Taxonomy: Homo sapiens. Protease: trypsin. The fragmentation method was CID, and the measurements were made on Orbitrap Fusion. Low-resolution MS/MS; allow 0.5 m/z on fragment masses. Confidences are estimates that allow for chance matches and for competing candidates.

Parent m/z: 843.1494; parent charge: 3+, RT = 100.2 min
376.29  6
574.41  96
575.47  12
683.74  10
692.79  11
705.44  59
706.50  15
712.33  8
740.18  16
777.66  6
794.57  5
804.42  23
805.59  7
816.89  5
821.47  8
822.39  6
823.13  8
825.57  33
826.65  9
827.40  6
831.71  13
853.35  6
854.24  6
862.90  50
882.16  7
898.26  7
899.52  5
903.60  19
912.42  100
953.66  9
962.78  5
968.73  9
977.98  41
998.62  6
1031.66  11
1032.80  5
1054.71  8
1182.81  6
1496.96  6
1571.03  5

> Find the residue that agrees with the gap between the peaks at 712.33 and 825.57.
The gap is 113.24, which matches leucine or isoleucine (L/I), residue mass 113.08.

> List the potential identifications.
[TMT6plex]-ASPNLIGATGANSLGK[Acetyl]VMPTK[TMT6plex]
Estimated confidence: 0.99

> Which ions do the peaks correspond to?
376.29 = y1; 574.41 = y3; 575.47 = y3 iso1; 683.74 = b13-H2O++; 692.79 = b13++; 705.44 = y4; 706.50 = y4 iso1; 712.33 = b5; 740.18 = b14-H2O++; 777.66 = b15++; 804.42 = y5; 805.59 = y5 iso1; 825.57 = b6; 826.65 = b6 iso1; 862.90 = b16++; 899.52 = y16-H2O++; 912.42 = b17++; 953.66 = b8; 968.73 = b18-H2O++; 977.98 = b18++; 1031.66 = y7; 1032.80 = y7 iso1; 1054.71 = b9; 1182.81 = b11; 1496.96 = b14

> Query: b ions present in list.
b5, b6, b8, b9, b11, b13, b14, b15, b16, b17 and b18.